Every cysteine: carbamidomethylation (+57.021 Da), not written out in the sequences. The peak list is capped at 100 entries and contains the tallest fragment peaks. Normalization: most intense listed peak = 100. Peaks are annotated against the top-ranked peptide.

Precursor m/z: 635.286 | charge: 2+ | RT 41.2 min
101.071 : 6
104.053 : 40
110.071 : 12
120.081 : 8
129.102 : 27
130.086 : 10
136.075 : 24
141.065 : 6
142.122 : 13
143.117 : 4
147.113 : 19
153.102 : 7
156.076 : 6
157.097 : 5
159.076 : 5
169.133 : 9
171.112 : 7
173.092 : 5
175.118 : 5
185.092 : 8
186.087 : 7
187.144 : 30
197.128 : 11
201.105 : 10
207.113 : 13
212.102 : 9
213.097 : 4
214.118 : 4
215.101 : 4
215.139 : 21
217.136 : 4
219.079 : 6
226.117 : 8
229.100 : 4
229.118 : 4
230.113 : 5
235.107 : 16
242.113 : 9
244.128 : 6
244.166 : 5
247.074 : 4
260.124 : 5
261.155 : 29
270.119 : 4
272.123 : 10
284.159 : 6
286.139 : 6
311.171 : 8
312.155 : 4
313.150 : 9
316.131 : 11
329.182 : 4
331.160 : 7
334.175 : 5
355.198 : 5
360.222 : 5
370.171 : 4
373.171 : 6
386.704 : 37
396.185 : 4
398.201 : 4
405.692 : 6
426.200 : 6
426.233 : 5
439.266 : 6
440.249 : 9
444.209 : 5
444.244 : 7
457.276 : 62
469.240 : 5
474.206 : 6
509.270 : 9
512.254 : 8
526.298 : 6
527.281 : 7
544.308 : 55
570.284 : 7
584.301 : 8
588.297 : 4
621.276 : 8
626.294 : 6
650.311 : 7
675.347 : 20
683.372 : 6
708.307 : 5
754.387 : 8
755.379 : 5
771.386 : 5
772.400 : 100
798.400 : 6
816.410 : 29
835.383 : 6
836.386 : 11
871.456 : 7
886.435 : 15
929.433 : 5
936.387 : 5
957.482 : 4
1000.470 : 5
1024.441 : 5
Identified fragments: y1 +H (156.076), y2 +G (213.097), y3 +G (270.119), y5 +GF (474.206), y6 +F (621.276), y7 +S (708.307), y9 +NN (936.387), b2 +YA (235.107), b3 +V (334.175), a2 (207.113), immonium H (110.071), immonium F (120.081), immonium Y (136.075)
Rank 1: YAVNNSFGFGGH
Match probability: 90%
Molecular formula: C58H76N16O17; Theoretical neutral mass: 1268.5574 Da; Intensity explained: 11%; Bonds covered: 8 of 11; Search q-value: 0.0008; From protein: 3-oxoacyl-[acyl-carrier-protein] synthase 1 (kasA, P9WQD9); Protein positions: 396-407; Species: Mycobacterium tuberculosis; Measured neutral mass: 1268.557 Da; Specificity: one end was not made by the enzyme

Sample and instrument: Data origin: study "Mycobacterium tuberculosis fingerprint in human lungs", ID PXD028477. Organisms in this study: Homo sapiens and Mycobacterium tuberculosis H37Rv. Recorded for this sample: material: exhaled breath condensate; extract: total protein, trypsin digest. Proteins were subjected to digestion with trypsin. Analysis was carried out on Q Exactive HF-X.